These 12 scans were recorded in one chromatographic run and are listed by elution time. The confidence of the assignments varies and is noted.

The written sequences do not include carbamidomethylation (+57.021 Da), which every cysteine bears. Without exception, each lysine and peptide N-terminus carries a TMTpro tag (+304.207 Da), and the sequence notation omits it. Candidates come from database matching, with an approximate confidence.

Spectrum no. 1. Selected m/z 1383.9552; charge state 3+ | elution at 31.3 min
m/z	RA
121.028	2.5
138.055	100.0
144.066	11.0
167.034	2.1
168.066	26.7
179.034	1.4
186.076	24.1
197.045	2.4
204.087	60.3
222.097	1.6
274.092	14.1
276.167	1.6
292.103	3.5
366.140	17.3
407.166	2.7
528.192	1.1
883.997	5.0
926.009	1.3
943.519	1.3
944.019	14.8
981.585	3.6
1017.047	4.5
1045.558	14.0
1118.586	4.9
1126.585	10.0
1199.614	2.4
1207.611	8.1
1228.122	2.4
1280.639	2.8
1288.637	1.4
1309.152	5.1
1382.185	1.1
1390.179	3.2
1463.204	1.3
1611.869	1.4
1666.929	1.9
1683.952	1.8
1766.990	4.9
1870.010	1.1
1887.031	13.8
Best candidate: KEDALN[Glycan:HexNAc6Hex5Fuc1NeuAc1]ETR (0.90)
Modifications: an N-glycan of composition HexNAc6Hex5Fuc1NeuAc1 on N6; Neutral mass: 4148.844 Da
Peak assignments:
138.055: ox HexNAc fragment
144.066: ox HexNAc fragment
168.066: ox HexNAc-2H2O
186.076: ox HexNAc-H2O
204.087: ox HexNAc
274.092: ox NeuAc-H2O
276.167: y2
292.103: ox NeuAc
366.140: ox HexHexNAc
528.192: ox Hex2HexNAc
944.019: Y1²⁺
981.585: b3
1017.047: Y1+Fuc²⁺
1045.558: Y2²⁺
1118.586: Y2+Fuc²⁺
1126.585: Y3²⁺
1207.611: Y4²⁺
1288.637: Y5²⁺
1683.952: Y0
1887.031: Y1

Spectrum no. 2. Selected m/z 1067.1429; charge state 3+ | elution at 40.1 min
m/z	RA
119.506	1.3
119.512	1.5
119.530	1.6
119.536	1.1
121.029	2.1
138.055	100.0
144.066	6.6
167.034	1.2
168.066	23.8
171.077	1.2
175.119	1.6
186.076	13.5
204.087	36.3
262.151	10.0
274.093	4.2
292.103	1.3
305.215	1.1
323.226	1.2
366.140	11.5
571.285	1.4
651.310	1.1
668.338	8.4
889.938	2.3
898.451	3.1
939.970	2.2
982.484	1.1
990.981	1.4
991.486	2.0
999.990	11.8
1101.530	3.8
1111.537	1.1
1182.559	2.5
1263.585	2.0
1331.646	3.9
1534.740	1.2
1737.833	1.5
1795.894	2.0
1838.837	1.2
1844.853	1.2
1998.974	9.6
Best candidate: FENQTGFPPPDSR, glycosylated (about 1404 Da of glycan, composition uncertain) (0.90)
Neutral mass: 3198.407 Da
Peak assignments:
138.055: ox HexNAc fragment
144.066: ox HexNAc fragment
168.066: ox HexNAc-2H2O
175.119: y1
186.076: ox HexNAc-H2O
204.087: ox HexNAc
262.151: y2
305.215: cleaved tag
366.140: ox HexHexNAc
571.285: y5
651.310: y6-NH3
668.338: y6
898.451: Y0²⁺
999.990: Y1²⁺
1101.530: y10
1111.537: b7-NH3
1182.559: Y3²⁺
1263.585: Y4²⁺
1534.740: b11
1795.894: Y0
1998.974: Y1

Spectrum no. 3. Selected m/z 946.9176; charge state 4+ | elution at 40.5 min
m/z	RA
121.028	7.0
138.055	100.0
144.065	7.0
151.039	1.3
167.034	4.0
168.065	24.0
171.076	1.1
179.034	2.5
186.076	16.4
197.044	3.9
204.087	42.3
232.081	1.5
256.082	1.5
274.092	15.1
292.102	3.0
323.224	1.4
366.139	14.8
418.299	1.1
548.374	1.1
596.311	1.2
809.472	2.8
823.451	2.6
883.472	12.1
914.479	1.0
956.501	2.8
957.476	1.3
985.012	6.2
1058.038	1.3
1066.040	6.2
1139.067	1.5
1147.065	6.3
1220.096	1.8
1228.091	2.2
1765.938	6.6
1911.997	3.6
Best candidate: LYLDHNN[Glycan:HexNAc4Hex6Fuc1NeuAc1]LTR (0.90)
Modifications: an N-glycan of composition HexNAc4Hex6Fuc1NeuAc1 on N7; Neutral mass: 3783.641 Da
Peak assignments:
138.055: ox HexNAc fragment
144.065: ox HexNAc fragment
168.065: ox HexNAc-2H2O
186.076: ox HexNAc-H2O
204.087: ox HexNAc
274.092: ox NeuAc-H2O
292.102: ox NeuAc
366.139: ox HexHexNAc
418.299: b1
809.472: b4
883.472: Y1²⁺
956.501: Y1+Fuc²⁺
985.012: Y2²⁺
1058.038: Y2+Fuc²⁺
1066.040: Y3²⁺
1147.065: Y4²⁺
1228.091: Y5²⁺
1765.938: Y1
1911.997: Y1+Fuc

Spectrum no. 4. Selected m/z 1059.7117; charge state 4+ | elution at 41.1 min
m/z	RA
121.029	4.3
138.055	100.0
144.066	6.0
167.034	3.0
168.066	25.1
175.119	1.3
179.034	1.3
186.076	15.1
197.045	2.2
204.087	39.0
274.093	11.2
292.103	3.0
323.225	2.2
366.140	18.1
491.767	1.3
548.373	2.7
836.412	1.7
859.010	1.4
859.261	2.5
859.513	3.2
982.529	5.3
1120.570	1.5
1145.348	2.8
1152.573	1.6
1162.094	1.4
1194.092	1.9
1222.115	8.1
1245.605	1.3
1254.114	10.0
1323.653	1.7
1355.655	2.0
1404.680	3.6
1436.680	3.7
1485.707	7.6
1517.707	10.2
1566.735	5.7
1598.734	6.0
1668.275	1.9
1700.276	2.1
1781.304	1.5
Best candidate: unidentified
Neutral mass: 4234.818 Da

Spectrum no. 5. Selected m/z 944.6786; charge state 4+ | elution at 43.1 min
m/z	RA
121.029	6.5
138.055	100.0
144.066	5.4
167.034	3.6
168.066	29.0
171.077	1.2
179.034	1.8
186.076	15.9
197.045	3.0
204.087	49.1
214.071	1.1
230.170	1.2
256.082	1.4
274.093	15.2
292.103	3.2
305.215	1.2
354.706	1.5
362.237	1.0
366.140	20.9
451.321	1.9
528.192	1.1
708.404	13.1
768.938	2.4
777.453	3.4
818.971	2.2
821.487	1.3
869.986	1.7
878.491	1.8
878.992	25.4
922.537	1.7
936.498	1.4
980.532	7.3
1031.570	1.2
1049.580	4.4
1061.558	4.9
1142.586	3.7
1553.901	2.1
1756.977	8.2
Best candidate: GGNVTLPCK, glycosylated (about 2222 Da of glycan, composition uncertain) (0.90)
Neutral mass: 3774.685 Da
Peak assignments:
138.055: ox HexNAc fragment
144.066: ox HexNAc fragment
168.066: ox HexNAc-2H2O
186.076: ox HexNAc-H2O
204.087: ox HexNAc
274.093: ox NeuAc-H2O
292.103: ox NeuAc
305.215: cleaved tag
354.706: y3²⁺
362.237: b1
366.140: ox HexHexNAc
451.321: y1
528.192: ox Hex2HexNAc
708.404: y3
777.453: Y0²⁺
821.487: y4
878.992: Y1²⁺
922.537: y5
980.532: Y2²⁺
1061.558: Y3²⁺
1142.586: Y4²⁺
1553.901: Y0
1756.977: Y1

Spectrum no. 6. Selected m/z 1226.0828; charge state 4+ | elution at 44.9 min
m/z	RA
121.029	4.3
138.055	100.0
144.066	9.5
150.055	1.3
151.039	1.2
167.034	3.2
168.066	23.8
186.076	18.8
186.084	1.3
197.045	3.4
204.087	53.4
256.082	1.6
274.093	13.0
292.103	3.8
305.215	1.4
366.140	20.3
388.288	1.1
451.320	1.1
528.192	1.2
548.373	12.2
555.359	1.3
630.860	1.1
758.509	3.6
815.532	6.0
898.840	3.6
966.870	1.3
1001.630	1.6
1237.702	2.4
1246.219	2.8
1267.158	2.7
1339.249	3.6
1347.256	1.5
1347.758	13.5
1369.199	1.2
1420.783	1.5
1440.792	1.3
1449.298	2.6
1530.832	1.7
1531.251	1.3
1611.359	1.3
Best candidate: LHINHNNLTESVGPLPK carrying about 2409 Da of N-glycan of unsettled composition, taking the precursor as the M+1 isotope peak (0.90)
Neutral mass: 4900.302 Da
Peak assignments:
138.055: ox HexNAc fragment
144.066: ox HexNAc fragment
168.066: ox HexNAc-2H2O
186.076: ox HexNAc-H2O
204.087: ox HexNAc
274.093: ox NeuAc-H2O
292.103: ox NeuAc
305.215: cleaved tag
366.140: ox HexHexNAc
451.320: y1
528.192: ox Hex2HexNAc
548.373: y2
555.359: b2
630.860: b8²⁺
758.509: y4
815.532: y5
898.840: Y1³⁺
1001.630: y7
1246.219: Y0²⁺
1347.758: Y1²⁺
1420.783: Y1+Fuc²⁺
1449.298: Y2²⁺
1611.359: Y4²⁺

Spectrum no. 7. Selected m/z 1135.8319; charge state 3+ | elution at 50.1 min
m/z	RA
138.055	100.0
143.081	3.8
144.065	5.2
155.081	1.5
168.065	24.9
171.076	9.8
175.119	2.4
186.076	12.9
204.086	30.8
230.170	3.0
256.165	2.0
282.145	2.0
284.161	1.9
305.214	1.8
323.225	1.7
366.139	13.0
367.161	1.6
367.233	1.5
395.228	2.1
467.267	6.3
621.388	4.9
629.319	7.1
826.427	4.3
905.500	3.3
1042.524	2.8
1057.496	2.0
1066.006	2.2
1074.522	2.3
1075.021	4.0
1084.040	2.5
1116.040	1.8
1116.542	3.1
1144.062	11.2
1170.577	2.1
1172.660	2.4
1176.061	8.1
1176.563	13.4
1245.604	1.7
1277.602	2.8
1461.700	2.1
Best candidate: GTFTDCALAN[Glycan:HexNAc3Hex4]M[Oxidation]TEQIR (0.90)
Modifications: an N-glycan of composition HexNAc3Hex4 on N10 and oxidation on M11; Neutral mass: 3404.474 Da
Peak assignments:
138.055: ox HexNAc fragment
144.065: ox HexNAc fragment
168.065: ox HexNAc-2H2O
175.119: y1
186.076: ox HexNAc-H2O
204.086: ox HexNAc
256.165: int(ALA)
305.214: cleaved tag
366.139: ox HexHexNAc
629.319: y5-NH3
826.427: b5
1057.496: b7
1074.522: y9-NH3
1170.577: b8
1176.061: Y1²⁺
1176.563: Y1²⁺ 13C
1277.602: Y2²⁺

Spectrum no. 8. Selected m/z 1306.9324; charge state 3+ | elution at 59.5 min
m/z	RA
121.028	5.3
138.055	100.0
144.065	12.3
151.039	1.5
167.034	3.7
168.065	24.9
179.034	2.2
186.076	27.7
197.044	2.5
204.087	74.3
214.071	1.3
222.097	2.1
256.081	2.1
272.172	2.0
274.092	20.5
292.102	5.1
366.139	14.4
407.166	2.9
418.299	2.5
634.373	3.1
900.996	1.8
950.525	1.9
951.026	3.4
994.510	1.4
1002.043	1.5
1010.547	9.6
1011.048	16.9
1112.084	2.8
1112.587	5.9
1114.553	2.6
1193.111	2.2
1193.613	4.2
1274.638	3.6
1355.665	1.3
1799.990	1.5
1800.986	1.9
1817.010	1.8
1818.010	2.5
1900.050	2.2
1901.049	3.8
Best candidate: ITDIEN[Glycan:HexNAc5Hex4Fuc1NeuAc1]GSLANIPR selected as M+1 (0.90)
Modifications: an N-glycan of composition HexNAc5Hex4Fuc1NeuAc1 on N6; Neutral mass: 3917.775 Da (M+1 peak)
Peak assignments:
138.055: ox HexNAc fragment
144.065: ox HexNAc fragment
168.065: ox HexNAc-2H2O
186.076: ox HexNAc-H2O
204.087: ox HexNAc
272.172: y2
274.092: ox NeuAc-H2O
292.102: ox NeuAc
366.139: ox HexHexNAc
418.299: b1
634.373: b3
1010.547: Y1²⁺
1011.048: Y1²⁺ 13C
1112.084: Y2²⁺
1112.587: Y2²⁺ 13C
1193.111: Y3²⁺
1193.613: Y3²⁺ 13C
1817.010: Y0
1818.010: Y0 13C

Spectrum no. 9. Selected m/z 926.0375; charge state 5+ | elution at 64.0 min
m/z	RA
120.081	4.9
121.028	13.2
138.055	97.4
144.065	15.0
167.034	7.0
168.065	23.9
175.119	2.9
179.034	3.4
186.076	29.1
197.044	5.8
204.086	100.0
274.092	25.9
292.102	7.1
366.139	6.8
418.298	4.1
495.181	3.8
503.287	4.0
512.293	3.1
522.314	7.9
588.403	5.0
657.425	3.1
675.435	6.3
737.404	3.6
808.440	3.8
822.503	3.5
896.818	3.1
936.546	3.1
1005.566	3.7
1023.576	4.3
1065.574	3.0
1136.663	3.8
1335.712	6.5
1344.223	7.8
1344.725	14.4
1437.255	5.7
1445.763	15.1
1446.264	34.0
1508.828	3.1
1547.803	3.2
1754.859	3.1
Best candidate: LGLSFNSISAVDNGSLANTPHLR with an N-glycan of about 1939 Da, composition not settled (0.90)
Neutral mass: 4625.151 Da
Peak assignments:
120.081: imm. F
138.055: ox HexNAc fragment
144.065: ox HexNAc fragment
168.065: ox HexNAc-2H2O
175.119: y1
186.076: ox HexNAc-H2O
204.086: ox HexNAc
274.092: ox NeuAc-H2O
292.102: ox NeuAc
366.139: ox HexHexNAc
418.298: b1
522.314: y4
588.403: b3
657.425: b4-H2O
675.435: b4
737.404: y6
808.440: y7
822.503: b5
936.546: b6
1005.566: b7-H2O
1023.576: b7
1065.574: y10
1136.663: b8
1344.223: Y0²⁺
1344.725: Y0²⁺ 13C
1445.763: Y1²⁺
1446.264: Y1²⁺ 13C
1508.828: b12

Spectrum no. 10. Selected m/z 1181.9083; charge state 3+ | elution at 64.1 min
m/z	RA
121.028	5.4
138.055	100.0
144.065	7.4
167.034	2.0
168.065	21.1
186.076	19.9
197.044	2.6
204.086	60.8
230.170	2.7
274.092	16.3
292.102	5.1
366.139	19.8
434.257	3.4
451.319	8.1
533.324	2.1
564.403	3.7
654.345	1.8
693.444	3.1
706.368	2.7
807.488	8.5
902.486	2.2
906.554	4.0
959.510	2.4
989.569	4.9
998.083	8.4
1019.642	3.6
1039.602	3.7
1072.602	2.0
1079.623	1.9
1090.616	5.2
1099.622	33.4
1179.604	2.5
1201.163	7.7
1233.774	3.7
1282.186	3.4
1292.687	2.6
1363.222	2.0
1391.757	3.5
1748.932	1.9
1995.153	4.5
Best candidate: EVN[Glycan:HexNAc3Hex4NeuAc1]DTLLVNELK (0.90)
Modifications: an N-glycan of composition HexNAc3Hex4NeuAc1 on N3; Neutral mass: 3542.703 Da
Peak assignments:
138.055: ox HexNAc fragment
144.065: ox HexNAc fragment
168.065: ox HexNAc-2H2O
186.076: ox HexNAc-H2O
204.086: ox HexNAc
274.092: ox NeuAc-H2O
292.102: ox NeuAc
366.139: ox HexHexNAc
434.257: b1
451.319: y1
533.324: b2
564.403: y2
693.444: y3
807.488: y4
906.554: y5
998.083: Y0²⁺
1019.642: y6
1099.622: Y1²⁺
1201.163: Y2²⁺
1233.774: y8
1282.186: Y3²⁺
1363.222: Y4²⁺
1995.153: Y0

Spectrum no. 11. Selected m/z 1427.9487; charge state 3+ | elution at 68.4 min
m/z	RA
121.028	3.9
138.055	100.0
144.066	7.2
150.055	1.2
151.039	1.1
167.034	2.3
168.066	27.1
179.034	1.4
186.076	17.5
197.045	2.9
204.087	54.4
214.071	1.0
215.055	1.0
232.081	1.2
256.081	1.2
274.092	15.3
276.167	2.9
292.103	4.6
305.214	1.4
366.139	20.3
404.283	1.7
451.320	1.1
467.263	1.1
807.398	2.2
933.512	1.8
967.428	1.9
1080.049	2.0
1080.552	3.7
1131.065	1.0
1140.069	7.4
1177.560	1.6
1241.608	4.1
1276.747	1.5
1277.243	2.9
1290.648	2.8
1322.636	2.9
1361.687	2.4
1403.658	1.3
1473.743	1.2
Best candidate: VCQDCPLLAPLN[Glycan:HexNAc4Hex5NeuAc2]DTR selected as M+1 (0.90)
Modifications: an N-glycan of composition HexNAc4Hex5NeuAc2 on N12; Neutral mass: 4280.824 Da (M+1 peak)
Peak assignments:
138.055: ox HexNAc fragment
144.066: ox HexNAc fragment
168.066: ox HexNAc-2H2O
186.076: ox HexNAc-H2O
204.087: ox HexNAc
274.092: ox NeuAc-H2O
276.167: y2
292.103: ox NeuAc
305.214: cleaved tag
366.139: ox HexHexNAc
404.283: b1
807.398: b4
967.428: b5
1140.069: Y1²⁺
1177.560: b7
1241.608: Y2²⁺
1290.648: b8
1322.636: Y3²⁺
1361.687: b9
1403.658: Y4²⁺

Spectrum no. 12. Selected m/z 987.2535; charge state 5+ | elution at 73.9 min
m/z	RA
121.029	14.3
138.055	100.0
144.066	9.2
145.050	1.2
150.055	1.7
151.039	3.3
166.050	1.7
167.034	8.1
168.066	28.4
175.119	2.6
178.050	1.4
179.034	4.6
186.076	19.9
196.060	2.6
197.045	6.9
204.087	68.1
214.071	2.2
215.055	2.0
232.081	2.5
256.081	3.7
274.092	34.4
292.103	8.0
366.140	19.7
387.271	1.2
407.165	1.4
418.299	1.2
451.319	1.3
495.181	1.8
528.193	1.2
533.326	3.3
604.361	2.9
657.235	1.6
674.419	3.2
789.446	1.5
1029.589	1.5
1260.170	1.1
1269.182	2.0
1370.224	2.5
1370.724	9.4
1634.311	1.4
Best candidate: no confident match
Neutral mass: 4931.231 Da

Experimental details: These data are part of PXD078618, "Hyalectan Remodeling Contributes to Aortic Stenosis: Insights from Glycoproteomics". Biological source: Homo sapiens. Glycoproteomic profiling of human aortic valve leaflets to study extracellular matrix and proteoglycan (hyalectan) remodeling in calcific aortic valve disease. Control valves from transplant donors were compared with noncalcified and calcified regions of diseased valves, multiplexed by TMTpro labelling with a pooled reference channel. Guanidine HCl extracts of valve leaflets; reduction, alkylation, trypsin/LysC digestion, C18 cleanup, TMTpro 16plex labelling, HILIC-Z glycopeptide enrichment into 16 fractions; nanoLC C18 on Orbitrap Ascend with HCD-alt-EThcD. The protein sample was treated with trypsin for digestion. Fragmentation was carried out by HCD, with Orbitrap Ascend as the instrument.